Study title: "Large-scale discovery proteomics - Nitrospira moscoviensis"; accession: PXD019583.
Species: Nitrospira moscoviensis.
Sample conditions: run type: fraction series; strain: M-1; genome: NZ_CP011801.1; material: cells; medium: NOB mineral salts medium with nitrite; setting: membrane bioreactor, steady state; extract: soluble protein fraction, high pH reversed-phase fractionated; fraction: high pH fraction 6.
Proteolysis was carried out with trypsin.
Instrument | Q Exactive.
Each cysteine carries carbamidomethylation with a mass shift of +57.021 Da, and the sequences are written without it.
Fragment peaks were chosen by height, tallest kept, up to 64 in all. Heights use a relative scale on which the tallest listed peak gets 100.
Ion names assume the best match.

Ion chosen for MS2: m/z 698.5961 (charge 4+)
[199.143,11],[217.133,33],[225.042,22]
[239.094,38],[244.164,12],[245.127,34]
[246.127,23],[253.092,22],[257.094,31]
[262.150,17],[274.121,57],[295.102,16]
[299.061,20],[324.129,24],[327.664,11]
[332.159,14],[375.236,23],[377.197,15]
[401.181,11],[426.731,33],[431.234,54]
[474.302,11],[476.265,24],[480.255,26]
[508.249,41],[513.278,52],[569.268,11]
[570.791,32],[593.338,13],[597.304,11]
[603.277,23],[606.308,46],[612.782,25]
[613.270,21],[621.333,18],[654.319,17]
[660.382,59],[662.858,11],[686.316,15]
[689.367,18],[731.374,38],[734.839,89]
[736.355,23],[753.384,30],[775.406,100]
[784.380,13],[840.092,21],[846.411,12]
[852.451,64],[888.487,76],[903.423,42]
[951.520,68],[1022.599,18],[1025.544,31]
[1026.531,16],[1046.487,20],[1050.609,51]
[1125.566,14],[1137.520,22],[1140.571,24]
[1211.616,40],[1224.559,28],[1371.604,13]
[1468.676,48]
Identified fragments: 431.234 y4, 603.277 y6 +GD, 731.374 y7 +K, 846.411 y8 +D, 903.423 y9 +G, 1137.520 y11 +SF, 569.268 y11++, 1224.559 y12 +S, 612.782 y12++, 1371.604 y13 +F, 686.316 y13++, 1468.676 y14 +P, 734.839 y14++, 784.380 y15++ +V, 840.092 y24+++, 274.121 b2 +LC, 1125.566 b10, 1046.487 y20-NH3++, 775.406 b14-H2O++, 246.127 a2, 332.159 internal PFS, 654.319 internal PVGRED
Ranked matches:
- LCPVGREDVVVVPFSSFGDKGDQGAR, probability 90%
Formula: C121H191N35O39S | Error: -7.4 ppm | Explained intensity: 37% | Species: Nitrospira moscoviensis
Probably mixed in: AIADHIDWVLSR, 2+, precursor 698.37. Ions: 262.150 y2, 375.236 y3, 474.302 y4, 508.249 b5, 621.333 b6, 660.382 y5, 736.355 b7, 888.487 y7, 1025.544 y8, 1140.571 y9, 1211.616 y10